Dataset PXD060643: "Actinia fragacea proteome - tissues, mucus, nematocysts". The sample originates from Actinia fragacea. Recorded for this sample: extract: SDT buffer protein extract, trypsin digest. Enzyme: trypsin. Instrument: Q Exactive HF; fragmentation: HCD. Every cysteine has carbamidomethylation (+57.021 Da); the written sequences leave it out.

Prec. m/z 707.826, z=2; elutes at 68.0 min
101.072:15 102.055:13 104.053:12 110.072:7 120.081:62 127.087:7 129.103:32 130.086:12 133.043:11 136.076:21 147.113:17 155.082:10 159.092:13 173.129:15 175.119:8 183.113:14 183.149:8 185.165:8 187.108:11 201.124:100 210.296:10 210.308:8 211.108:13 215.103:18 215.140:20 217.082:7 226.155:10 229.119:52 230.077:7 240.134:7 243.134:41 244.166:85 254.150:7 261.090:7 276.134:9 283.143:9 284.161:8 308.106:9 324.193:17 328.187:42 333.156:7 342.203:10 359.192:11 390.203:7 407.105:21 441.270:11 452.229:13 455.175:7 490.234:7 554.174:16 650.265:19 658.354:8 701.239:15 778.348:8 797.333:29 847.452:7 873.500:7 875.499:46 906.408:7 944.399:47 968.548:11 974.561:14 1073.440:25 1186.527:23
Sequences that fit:
#1 EVLEFFCMDPK, 99%
Molecular formula: C64H95N13O19S2; Intensity explained: 63%; Bond coverage: 9 of 10; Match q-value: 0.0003; Source protein: Protein diaphanous homolog 2-like isoform X1 (LOC116294643, A0A6P8HZV1); Position in protein: 960-970; Measured neutral mass: 1413.637 Da; Residues whose order the peaks leave open: E1-V2
Explained peaks:
102.06: a1
104.05: M immonium
120.08: F immonium
129.10: y1-H2O
130.09: y1-NH3
133.04: C(cam) immonium
147.11: y1
201.12: a2
211.11: b2-H2O
215.14: int. LE-CO
226.16: y2-H2O
229.12: b2
243.13: int. LE
244.17: y2
308.11: int. FC
324.19: b3-H2O
342.20: b3
359.19: y3
390.20: int. LEF
407.11: int. CMD
455.18: int. FFC
490.23: y4
554.17: int. FCMD
650.27: y5
797.33: y6
944.40: y7
1073.44: y8
1186.53: y9